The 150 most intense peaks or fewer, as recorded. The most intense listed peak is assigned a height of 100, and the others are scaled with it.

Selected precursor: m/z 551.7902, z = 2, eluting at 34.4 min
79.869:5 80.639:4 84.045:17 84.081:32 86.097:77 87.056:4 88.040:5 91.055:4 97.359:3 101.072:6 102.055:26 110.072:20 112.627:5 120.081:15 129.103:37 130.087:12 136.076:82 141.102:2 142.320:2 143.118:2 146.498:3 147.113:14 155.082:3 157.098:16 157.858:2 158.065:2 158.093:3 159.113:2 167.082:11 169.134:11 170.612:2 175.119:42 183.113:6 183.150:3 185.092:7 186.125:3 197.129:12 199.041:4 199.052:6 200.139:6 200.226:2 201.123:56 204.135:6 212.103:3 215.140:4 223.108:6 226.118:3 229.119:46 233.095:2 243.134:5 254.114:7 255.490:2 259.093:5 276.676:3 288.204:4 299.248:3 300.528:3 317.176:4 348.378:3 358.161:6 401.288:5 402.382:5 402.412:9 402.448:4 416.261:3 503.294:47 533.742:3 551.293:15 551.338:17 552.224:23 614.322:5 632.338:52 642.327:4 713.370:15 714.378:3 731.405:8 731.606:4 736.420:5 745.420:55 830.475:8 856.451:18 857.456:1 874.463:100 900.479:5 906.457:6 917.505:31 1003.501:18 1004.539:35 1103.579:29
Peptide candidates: {"VEELESQLR": "firm"}
Mods: none
Formula: C46H79N13O18
Explained intensity: 49%
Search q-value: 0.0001
Protein match: Leucine-rich repeat flightless-interacting protein 2 (A0A5K4F4D7)
Species: Schistosoma mansoni
Observed mass: 1101.566 Da
Residues whose order the peaks leave open: none
Marked peaks: 84.045 immonium E-H2O, 86.097 immonium L/I, 101.072 immonium Q, 102.055 immonium E, 158.093 y1-NH3, 175.119 y1, 201.123 a2, 215.140 int. EL-CO, 229.119 b2, 243.134 int. EL, 259.093 int. EE, 288.204 y2, 358.161 b3, 416.261 y3, 503.294 y4, 614.322 y5-H2O, 632.338 y5, 745.420 y6, 856.451 y7-H2O, 857.456 y7-H2O M+1, 874.463 y7, 1003.501 y8

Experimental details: Organism(s): Schistosoma mansoni. The sample: material: esophageal fragment; time: adult, 45 days after mouse infection. Digestion of the proteins employed trypsin.